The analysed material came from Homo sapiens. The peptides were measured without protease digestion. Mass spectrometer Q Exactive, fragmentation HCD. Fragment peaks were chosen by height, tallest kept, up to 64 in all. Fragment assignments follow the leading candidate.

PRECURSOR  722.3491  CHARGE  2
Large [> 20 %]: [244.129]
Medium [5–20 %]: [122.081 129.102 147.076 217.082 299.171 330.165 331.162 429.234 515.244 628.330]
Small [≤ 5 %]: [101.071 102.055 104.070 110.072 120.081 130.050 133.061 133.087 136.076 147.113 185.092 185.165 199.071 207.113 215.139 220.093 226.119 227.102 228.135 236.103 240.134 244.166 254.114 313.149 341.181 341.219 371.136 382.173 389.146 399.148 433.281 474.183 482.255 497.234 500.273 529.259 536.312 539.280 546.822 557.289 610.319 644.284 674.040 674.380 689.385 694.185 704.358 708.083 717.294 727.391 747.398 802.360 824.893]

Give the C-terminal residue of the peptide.
That is glutamine (Q).

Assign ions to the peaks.
244.129 -> y(2); 330.165 -> b(3); 147.076 -> y(1); 515.244 -> y(5); 217.082 -> b(2); 331.162 -> y(3); 628.330 -> b(6); 429.234 -> b(4); 299.171 -> VQA internal; 610.319 -> b(6)-H2O; 185.092 -> PS internal; 130.050 -> y(1)-NH3; 227.102 -> y(2)-NH3; 228.135 -> VQ internal; 226.119 -> y(2)-H2O; 497.234 -> y(5)-H2O; 727.391 -> b(7); 101.071 -> imm. Q; 557.289 -> b(5); 313.149 -> y(3)-H2O; 341.219 -> LVQ internal; 717.294 -> y(7); 539.280 -> b(5)-H2O; 102.055 -> imm. E; 199.071 -> b(2)-H2O

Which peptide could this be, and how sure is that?
SELVQAVSDPSSPQ - near certain

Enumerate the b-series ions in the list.
b2, b3, b4, b5, b6 and b7.